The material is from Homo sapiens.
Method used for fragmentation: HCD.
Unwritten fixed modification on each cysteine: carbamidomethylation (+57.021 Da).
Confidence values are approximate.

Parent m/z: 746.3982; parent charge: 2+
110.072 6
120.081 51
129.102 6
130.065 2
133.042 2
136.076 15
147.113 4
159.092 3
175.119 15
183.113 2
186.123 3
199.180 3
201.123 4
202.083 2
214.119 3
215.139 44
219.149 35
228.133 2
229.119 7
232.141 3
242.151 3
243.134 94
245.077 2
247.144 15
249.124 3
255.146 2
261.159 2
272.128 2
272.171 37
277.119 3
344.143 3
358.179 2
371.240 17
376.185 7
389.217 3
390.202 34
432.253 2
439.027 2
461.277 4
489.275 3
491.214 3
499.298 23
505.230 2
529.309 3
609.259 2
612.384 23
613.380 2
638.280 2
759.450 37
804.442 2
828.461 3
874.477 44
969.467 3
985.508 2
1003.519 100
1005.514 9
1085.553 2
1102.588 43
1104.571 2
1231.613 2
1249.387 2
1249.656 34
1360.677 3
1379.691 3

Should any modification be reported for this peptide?
Nope.

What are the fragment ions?
y1 +R 175.12, y2 +P 272.17, y3 +V 371.24, y4 +Q 499.30, y5 +I 612.38, y6 +F 759.45, y7 +D 874.48, y8 +E 1003.52, y9 +V 1102.59, y10 +F 1249.66, b2 +LE 243.13, b3 +F 390.20, b4 +V 489.28, y2-NH3 255.15, y8-H2O 985.51, y9-NH3 1085.55, y11-H2O 1360.68, a2 215.14, a4 461.28, internal VE-CO 201.12, internal FV-CO 219.15, internal QV 228.13, internal VE 229.12, internal IQ 242.15, internal ED 245.08, internal FV 247.14, internal EF-CO 249.12, internal FI 261.16, internal EF 277.12, internal VED 344.14, internal EFV 376.19, internal FIQ 389.22, internal FVED 491.21, internal EFVE 505.23, Imm-F 120.08

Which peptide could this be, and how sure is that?
LEFVEDFIQVPR
Certainty: secure, 99%

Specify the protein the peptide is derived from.
RNA-binding protein FXR1 (FXR1, P51114), residues 279 to 290.

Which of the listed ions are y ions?
y1, y2, y3, y4, y5, y6, y7, y8, y9 and y10.

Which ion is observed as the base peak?
The peak at m/z 1003.519 comes from y8, that is, the last 8 residues (EDFIQVPR), charge 1+.

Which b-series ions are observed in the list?
b2, b3 and b4.